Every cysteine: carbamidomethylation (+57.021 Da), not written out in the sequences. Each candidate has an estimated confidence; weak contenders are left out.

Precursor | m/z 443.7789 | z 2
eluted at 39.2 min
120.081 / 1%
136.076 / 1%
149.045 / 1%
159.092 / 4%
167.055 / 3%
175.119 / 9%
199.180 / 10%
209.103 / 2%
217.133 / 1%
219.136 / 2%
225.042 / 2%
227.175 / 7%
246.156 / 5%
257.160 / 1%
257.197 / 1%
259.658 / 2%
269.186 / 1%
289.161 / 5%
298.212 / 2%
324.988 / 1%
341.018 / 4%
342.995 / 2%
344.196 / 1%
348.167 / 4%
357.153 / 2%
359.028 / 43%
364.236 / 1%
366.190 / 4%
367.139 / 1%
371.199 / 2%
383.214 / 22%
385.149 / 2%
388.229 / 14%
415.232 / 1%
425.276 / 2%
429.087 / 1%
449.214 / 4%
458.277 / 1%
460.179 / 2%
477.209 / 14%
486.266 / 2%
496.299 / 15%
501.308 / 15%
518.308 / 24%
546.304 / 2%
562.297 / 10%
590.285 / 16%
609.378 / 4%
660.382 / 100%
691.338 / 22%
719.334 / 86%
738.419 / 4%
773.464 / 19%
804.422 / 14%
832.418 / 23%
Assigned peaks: 175.119 is y1 +R | 518.308 is y4 +PFV | 259.658 is y4++ | 660.382 is y6 +AA | 773.464 is y7 +L | 227.175 is b2 +LL | 298.212 is b3 +A | 257.160 is y2-NH3 | 199.180 is a2 | 344.196 is internal PFV | 415.232 is internal APFV | 120.081 is Imm-F
Match: LLAAPFVR (95%)
Calculated monoisotopic mass: 885.5436 Da
Bonds covered: 5 of 7
Taxon: Chlamydomonas reinhardtii

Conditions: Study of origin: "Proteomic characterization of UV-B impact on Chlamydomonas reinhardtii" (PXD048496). Sample origin: Chlamydomonas reinhardtii. Conditions of this sample: material: cells, membrane-enriched pellet; treatment: control (UV-B blocked); time: 16 h; medium: High Salt Medium. The peptides come from proteins digested with trypsin. MS used: Q Exactive HF.